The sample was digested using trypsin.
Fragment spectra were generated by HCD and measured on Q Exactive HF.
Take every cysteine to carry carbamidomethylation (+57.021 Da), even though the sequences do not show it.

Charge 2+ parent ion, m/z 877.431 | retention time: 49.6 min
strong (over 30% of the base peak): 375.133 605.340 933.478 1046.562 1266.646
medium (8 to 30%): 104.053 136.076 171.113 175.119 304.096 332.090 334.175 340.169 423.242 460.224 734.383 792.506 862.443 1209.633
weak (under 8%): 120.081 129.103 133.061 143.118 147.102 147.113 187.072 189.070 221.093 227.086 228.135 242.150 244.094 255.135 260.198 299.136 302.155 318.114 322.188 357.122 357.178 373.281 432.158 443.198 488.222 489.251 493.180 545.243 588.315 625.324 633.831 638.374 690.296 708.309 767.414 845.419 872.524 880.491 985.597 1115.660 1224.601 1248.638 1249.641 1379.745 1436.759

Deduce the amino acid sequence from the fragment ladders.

At charge 2+, a precursor m/z of 877.431 gives a neutral mass of 1752.847 Da.

y series, C-terminal end first, starting from the mass of water plus a proton (19.018):
y1 175.119: +156.101 = R
y2 322.188: +147.069 = F
y 605.340: +283.152 = a gap that may be P + W (this step gives no order)
y 734.383: +129.043 = E
y 862.443: +128.060 = Q
y 933.478: +71.035 = A
y 1046.562: +113.084 = L/I
y 1209.633: +163.071 = Y
y 1266.646: +57.013 = G
y 1379.745: +113.099 = L/I
y 1436.759: +57.014 = G
Last y ion to MH+: 317.10 = residues not identified by this step

b ladder from the N-terminus, baseline proton = 1.007:
b 187.072: +186.065 = a gap that may be W, or A + D, or E + G (this step gives no order)
b 318.114: +131.042 = M
b 375.133: +57.019 = G
b 488.222: +113.089 = L/I
b 545.243: +57.021 = G
b 708.309: +163.066 = Y

Putting the steps together: <gap 186.065>MGLGYLAQE<gap 283.152>FR. This is not a full sequence. Each L may be isoleucine.

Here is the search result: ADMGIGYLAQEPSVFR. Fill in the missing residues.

- AD: calculated 186.064, observed 186.065
- PSV: calculated 283.153, observed 283.152
Total: 1752.851 Da calculated, 1752.847 Da from the precursor.

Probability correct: 0.99
Ions assigned: 104.053 -> Imm-M, 120.081 -> Imm-F, 136.076 -> Imm-Y, 143.118 -> int. GI-CO, 171.113 -> int. GI, 175.119 -> y1+, 187.072 -> b2+, 189.070 -> int. MG, 221.093 -> int. GY, 228.135 -> int. GIG, 302.155 -> int. MGI, 304.096 -> int. DMG, 318.114 -> b3+, 322.188 -> y2+, 334.175 -> int. IGY, 357.122 -> b4-H2O+, 375.133 -> b4+, 460.224 -> a5+, 488.222 -> b5+, 545.243 -> b6+, 588.315 -> y5-NH3+, 605.340 -> y5+, 625.324 -> y11-NH3++, 633.831 -> y11++, 690.296 -> b7-H2O+, 708.309 -> b7+, 734.383 -> y6+, 845.419 -> y7-NH3+, 862.443 -> y7+, 933.478 -> y8+, 1046.562 -> y9+, 1209.633 -> y10+, 1248.638 -> y11-H2O+, 1249.641 -> y11-NH3+, 1266.646 -> y11+, 1379.745 -> y12+, 1436.759 -> y13+